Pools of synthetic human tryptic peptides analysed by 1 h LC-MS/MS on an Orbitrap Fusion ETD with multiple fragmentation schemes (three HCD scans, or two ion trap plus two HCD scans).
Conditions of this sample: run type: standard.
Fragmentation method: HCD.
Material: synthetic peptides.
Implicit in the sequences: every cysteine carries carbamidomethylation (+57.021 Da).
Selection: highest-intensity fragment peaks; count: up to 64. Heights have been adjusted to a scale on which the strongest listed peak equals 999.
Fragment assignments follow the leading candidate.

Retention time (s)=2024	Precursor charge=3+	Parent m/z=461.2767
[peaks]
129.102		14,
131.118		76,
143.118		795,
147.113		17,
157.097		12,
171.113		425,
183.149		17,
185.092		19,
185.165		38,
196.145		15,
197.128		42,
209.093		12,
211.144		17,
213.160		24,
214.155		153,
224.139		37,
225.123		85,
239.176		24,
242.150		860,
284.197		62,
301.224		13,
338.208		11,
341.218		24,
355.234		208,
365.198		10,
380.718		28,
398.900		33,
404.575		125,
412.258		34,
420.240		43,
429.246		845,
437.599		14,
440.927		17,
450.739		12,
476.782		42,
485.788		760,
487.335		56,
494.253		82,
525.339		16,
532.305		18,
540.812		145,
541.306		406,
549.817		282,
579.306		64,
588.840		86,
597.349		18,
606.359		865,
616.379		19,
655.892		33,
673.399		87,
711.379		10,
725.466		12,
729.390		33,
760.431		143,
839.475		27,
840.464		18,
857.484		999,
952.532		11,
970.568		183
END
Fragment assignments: 129.102 -> y1-H2O, 143.118 -> a2, 147.113 -> y1, 157.097 -> int. PS-CO, 171.113 -> b2, 183.149 -> int. LP-CO, 185.092 -> int. PS, 185.165 -> int. VL-CO, 211.144 -> int. LP, 213.160 -> int. VL, 214.155 -> int. LQ-CO, 242.150 -> int. LQ, 284.197 -> b3, 341.218 -> int. VLQ, 355.234 -> int. LQL, 380.718 -> y7++, 404.575 -> y11+++, 412.258 -> b4, 420.240 -> y8-H2O++, 429.246 -> y8++, 437.599 -> y12+++, 476.782 -> y9-H2O++, 485.788 -> y9++, 487.335 -> y4, 525.339 -> b5, 540.812 -> y10-H2O++, 541.306 -> y10-NH3++, 549.817 -> y10++, 597.349 -> y11-H2O++, 606.359 -> y11++, 616.379 -> y5, 655.892 -> y12++, 673.399 -> y6, 760.431 -> y7, 839.475 -> y8-H2O, 840.464 -> y8-NH3, 857.484 -> y8, 970.568 -> y9
ID: AVLQLPSGEARLK, 99%
Mods: none
Chemical formula: C61H108N18O18
Mass error: -0.5 ppm
Bond coverage: 10 of 12
Order taken from the database: A10-L12